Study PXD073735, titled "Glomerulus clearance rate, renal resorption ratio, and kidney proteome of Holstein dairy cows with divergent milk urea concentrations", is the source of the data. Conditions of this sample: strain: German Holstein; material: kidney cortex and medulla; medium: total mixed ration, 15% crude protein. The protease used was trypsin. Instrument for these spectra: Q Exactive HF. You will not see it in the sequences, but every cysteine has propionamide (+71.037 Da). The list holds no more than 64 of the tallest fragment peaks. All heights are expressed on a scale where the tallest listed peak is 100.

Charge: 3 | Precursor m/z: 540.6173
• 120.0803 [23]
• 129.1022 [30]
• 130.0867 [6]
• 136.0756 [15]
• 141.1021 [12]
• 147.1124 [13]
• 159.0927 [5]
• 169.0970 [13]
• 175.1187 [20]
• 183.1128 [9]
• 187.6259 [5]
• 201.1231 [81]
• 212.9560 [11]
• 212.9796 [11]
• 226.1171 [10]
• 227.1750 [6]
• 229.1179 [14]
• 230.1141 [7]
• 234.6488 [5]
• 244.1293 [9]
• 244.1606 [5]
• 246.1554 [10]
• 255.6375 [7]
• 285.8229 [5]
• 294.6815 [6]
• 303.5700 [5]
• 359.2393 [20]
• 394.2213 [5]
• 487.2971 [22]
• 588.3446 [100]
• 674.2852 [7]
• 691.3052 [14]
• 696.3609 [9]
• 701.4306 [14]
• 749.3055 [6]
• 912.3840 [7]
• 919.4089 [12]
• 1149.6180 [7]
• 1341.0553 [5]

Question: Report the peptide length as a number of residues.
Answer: Peptide length = 14 residues.

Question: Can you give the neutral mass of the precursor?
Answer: The neutral mass is 1618.830 Da, from (m/z − 1.00728) × 3.

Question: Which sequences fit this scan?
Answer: DIDKFGNEITQLAR (confidence 0.99)

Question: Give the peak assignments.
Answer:
m/z 175.1187: y1
m/z 246.1554: y2
m/z 359.2393: y3
m/z 487.2971: y4
m/z 588.3446: y5
m/z 701.4306: y6
m/z 696.3609: y12²⁺
m/z 229.1179: b2
m/z 919.4089: b8
m/z 201.1231: a2
m/z 230.1141: internal TQ
m/z 244.1293: internal DK
m/z 120.0803: imm(F)

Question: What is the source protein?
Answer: NPL4 homolog, ubiquitin recognition factor (NPLOC4, F1N7U2), residues 471 to 484.

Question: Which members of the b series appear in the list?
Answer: b2 and b8.

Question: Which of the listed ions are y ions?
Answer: y1, y2, y3, y4, y5, y6 and y12.

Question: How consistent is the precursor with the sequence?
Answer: Calc. m/z 540.6178, error -0.9 ppm.